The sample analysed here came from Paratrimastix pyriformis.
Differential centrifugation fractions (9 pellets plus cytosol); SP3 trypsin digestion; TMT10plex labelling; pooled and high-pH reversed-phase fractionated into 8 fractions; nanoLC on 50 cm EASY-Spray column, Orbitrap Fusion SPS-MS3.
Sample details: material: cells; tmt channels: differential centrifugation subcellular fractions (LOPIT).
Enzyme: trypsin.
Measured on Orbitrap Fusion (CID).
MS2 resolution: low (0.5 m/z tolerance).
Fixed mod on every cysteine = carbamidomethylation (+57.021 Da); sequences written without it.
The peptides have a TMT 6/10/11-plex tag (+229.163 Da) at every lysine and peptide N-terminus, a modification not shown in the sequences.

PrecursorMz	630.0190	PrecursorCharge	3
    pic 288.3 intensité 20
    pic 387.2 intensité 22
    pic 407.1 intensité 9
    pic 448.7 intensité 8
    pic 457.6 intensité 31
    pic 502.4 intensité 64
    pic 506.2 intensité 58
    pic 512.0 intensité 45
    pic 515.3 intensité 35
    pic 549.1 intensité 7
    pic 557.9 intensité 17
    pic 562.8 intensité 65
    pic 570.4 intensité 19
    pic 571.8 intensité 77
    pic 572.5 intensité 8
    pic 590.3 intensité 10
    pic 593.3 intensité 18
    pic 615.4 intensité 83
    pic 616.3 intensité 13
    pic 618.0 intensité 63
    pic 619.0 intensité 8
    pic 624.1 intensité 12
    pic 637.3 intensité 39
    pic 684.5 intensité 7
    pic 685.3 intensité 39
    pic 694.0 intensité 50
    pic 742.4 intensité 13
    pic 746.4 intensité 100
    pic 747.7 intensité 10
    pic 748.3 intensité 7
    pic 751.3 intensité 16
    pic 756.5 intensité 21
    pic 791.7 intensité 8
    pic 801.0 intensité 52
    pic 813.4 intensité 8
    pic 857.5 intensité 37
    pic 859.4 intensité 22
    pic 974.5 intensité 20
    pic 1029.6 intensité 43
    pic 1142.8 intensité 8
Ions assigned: {"y6": 746.4, "y5": 615.4, "b9²⁺": 571.8, "b9-H2O²⁺": 562.8, "y4": 502.4, "b8-H2O²⁺": 506.2, "b13²⁺": 801.0, "b11²⁺": 694.0, "b8": 1029.6, "b4": 685.3, "b10²⁺": 637.3, "b14²⁺": 857.5, "b8²⁺": 515.3, "b7²⁺": 457.6, "y3": 387.2, "y7": 859.4, "b5": 756.5, "y2": 288.3, "y8": 974.5, "b3": 570.4, "y11-H2O²⁺": 593.3, "y10-H2O²⁺": 557.9, "b12²⁺": 751.3, "b12-H2O²⁺": 742.4, "y5 13C": 616.3, "precursor-H2O³⁺": 624.1, "b7-H2O²⁺": 448.7, "b6": 813.4}
Proposed sequence: QVLDAGTDLMLDVLR (prob. 99%)
Calculated monoisotopic mass: 1887.0338 Da | Explained intensity: 84% | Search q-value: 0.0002 | Protein match: Tyrosine-protein kinase ephrin type A/B receptor-like domain-containing protein (PAPYR_2547, A0ABQ8UWG1) | Protein positions: 243-257 | Protein's organism: Paratrimastix pyriformis | Order taken from the database: Q1-L3